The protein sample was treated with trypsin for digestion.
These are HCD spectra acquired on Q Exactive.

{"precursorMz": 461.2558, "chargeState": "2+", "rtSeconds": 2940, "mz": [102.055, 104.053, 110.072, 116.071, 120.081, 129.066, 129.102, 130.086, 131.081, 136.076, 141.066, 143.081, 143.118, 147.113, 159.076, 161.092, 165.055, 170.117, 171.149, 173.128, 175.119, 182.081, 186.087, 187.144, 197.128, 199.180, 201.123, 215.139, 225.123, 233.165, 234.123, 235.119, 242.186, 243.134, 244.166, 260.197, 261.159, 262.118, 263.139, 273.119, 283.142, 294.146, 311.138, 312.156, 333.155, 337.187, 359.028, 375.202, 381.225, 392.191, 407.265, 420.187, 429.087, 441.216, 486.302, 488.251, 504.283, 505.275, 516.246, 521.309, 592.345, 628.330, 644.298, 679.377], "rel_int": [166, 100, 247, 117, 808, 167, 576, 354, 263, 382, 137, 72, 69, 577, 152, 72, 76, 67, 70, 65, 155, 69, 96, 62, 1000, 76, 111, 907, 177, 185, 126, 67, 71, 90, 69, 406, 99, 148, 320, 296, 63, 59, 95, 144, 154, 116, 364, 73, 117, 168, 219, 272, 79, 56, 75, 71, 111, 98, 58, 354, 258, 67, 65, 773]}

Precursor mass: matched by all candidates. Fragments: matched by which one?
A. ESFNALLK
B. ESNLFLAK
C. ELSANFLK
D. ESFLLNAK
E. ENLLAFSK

It's C: ELSANFLK. b and y ions matched: 2 for A, 1 for B, 8 for C, 1 for D and 1 for E.

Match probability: 0.99
Labelled peaks:
| m/z | ion |
|---|---|
| 102.055 | a(1) |
| 120.081 | imm(F) |
| 129.102 | y(1)-H2O |
| 130.086 | y(1)-NH3 |
| 131.081 | internal SA-CO |
| 141.066 | internal SA-H2O |
| 147.113 | y(1) |
| 159.076 | internal SA |
| 173.128 | internal LS-CO |
| 186.087 | internal AN |
| 201.123 | internal LS |
| 215.139 | a(2) |
| 225.123 | b(2)-H2O |
| 234.123 | internal NF-CO |
| 242.186 | y(2)-H2O |
| 243.134 | b(2) |
| 260.197 | y(2) |
| 261.159 | y(4)++ |
| 262.118 | internal NF |
| 273.119 | internal SAN |
| 312.156 | b(3)-H2O |
| 333.155 | internal ANF |
| 375.202 | internal NFL |
| 407.265 | y(3) |
| 420.187 | internal SANF |
| 504.283 | y(4)-NH3 |
| 521.309 | y(4) |
| 592.345 | y(5) |
| 644.298 | b(6)-H2O |
| 679.377 | y(6) |